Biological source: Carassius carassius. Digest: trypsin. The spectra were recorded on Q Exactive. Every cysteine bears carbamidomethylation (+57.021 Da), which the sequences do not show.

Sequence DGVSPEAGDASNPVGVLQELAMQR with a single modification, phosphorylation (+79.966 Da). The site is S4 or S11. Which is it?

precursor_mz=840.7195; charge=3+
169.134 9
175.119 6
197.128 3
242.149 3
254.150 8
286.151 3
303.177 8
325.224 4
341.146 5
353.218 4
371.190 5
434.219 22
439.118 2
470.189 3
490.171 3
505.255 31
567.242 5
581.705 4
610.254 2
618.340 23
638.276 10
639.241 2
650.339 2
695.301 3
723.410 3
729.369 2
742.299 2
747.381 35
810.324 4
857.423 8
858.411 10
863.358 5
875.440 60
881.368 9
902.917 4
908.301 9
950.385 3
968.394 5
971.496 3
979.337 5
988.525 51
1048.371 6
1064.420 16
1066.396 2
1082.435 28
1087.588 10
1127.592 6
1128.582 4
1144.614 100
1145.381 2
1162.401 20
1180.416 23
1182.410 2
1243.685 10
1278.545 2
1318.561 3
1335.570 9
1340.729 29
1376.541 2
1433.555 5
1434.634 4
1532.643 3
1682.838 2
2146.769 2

S4 fits b4 at 439.118, b9 at 908.301 and b10 at 979.337; the alternative, S11, fails to. The answer is S4, corresponding to DGVS(+79.97)PEAGDASNPVGVLQELAMQR.

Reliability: 99%
Fragment assignments: 175.12 y1 +R; 303.18 y2 +Q; 434.22 y3 +M; 505.26 y4 +A; 618.34 y5 +L; 747.38 y6 +E; 875.44 y7 +Q; 988.53 y8 +L; 1087.59 y9 +V; 1144.61 y10 +G; 1243.69 y11 +V; 1340.73 y12 +P; 439.12 b4; 908.30 b9; 979.34 b10 +A; 1180.42 b12 +SN; 1376.54 b14 +PV; 1433.56 b15 +G; 1532.64 b16 +V; 286.15 y2-NH3; 729.37 y6-H2O; 857.42 y7-H2O; 858.41 y7-NH3; 971.50 y8-NH3; 1127.59 y10-NH3; 341.15 b4-H3PO4; 567.24 b6-H3PO4; 638.28 b7-H3PO4; 695.30 b8-H3PO4; 810.32 b9-H3PO4; 881.37 b10-H3PO4; 968.39 b11-H3PO4; 1048.37 b11-H2O; 1082.44 b12-H3PO4; 1162.40 b12-H2O; 1278.55 b14-H3PO4; 1335.57 b15-H3PO4; 1434.63 b16-H3PO4; 169.13 internal-PV-CO; 197.13 internal-PV; 242.15 internal-LQ; 254.15 internal-PVG; 353.22 internal-PVGV; 371.19 internal-LQE; 470.19 internal-PEAGD